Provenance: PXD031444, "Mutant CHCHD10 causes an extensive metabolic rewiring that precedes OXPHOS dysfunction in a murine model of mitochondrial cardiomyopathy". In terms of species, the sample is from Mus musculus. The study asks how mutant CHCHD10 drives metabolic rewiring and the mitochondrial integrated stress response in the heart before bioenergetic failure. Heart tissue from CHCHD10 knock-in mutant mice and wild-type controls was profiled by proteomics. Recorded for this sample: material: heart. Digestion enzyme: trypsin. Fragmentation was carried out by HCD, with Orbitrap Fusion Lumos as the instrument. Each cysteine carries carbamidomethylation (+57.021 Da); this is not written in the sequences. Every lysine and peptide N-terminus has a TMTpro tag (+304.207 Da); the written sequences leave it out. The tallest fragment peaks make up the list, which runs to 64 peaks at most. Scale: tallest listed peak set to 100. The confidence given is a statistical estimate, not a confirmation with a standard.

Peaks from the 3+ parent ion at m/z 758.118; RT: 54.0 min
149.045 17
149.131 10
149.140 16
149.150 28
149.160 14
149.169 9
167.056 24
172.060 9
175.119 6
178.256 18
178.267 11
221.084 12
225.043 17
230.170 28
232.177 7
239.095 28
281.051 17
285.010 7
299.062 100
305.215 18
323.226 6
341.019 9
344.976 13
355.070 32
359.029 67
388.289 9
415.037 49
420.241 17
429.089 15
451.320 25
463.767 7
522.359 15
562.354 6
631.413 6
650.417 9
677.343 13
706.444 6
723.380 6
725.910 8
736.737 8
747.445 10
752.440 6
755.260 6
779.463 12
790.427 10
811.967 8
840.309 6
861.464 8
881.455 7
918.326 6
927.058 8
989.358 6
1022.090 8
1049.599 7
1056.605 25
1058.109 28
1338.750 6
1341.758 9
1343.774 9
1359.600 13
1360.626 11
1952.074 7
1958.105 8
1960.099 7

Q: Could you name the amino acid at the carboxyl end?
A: K, that is, lysine.

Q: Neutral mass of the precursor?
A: Take the m/z, subtract 1.00728, multiply what remains by 3, and you get 2271.332 Da.

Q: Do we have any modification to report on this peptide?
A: None to report.

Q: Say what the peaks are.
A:
  451.320 y1
  522.359 y2
  650.417 y3
  779.463 y4
  706.444 y7²⁺
  927.058 y11²⁺
  420.241 b1
  677.343 b3
  790.427 b4
  861.464 b5
  747.445 b8²⁺
  811.967 b9²⁺
  752.440 p-NH3³⁺
  305.215 intact tag

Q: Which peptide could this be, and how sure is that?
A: DQELASLKEQAK
Probability correct: 99%
Not ruled out: none found

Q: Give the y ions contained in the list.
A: y1, y2, y3, y4, y7 and y11.